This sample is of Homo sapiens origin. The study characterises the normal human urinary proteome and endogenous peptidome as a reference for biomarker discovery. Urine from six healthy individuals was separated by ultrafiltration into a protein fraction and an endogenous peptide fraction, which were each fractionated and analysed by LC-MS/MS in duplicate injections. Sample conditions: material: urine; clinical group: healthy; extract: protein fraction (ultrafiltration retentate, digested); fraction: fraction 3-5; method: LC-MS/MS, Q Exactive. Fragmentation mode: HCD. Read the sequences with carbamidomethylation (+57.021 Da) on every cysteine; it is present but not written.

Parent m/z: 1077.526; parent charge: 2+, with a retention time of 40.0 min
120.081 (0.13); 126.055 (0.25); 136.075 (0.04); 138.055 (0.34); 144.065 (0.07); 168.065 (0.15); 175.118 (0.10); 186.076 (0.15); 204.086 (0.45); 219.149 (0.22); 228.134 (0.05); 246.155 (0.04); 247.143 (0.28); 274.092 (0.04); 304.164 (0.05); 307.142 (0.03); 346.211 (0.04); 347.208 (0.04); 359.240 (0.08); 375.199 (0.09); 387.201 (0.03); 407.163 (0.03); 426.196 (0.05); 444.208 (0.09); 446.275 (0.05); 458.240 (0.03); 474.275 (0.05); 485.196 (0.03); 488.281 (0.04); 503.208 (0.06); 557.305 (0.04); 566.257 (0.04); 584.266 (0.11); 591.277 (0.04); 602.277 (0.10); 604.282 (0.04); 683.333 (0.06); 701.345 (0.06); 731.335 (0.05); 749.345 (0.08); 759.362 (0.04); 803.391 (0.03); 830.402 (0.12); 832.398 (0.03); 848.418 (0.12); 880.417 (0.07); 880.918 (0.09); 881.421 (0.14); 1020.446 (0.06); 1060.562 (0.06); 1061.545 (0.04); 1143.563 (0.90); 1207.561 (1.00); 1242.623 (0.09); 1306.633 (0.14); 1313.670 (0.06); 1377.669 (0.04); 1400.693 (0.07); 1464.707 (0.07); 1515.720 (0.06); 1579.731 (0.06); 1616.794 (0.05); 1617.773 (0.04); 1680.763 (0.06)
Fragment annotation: y10+ = 1207.561, y10-CH4SO+ = 1143.563, b2+ = 247.143, a2+ = 219.149, y11+ = 1306.633, immonium F = 120.081, b9-H2O+ = 830.402, b9+ = 848.418, y1+ = 175.118, y11-CH4SO+ = 1242.623, FVGA internal = 375.199, y3+ = 359.240, y13+ = 1464.707, y13-CH4SO+ = 1400.693, y14+ = 1579.731, y14-CH4SO+ = 1515.720, y15+ = 1680.763, y12-CH4SO+ = 1313.670, b5+ = 474.275, FVG internal = 304.164, a5+ = 446.275, VGA internal = 228.134, y12+ = 1377.669, b3+ = 346.211, y2+ = 246.155, b6-H2O+ = 557.305, b8-H2O+ = 759.362, y4+ = 488.281, y10++ = 604.282
Best hit: VFVGATDSAVPCAM[+15.9949]MLELAR
Confidence: about even, 55%
Next best: VFVGATDSAVPCAMM[+15.9949]LELAR (about even, 45%)
The doubt is over which residue is modified.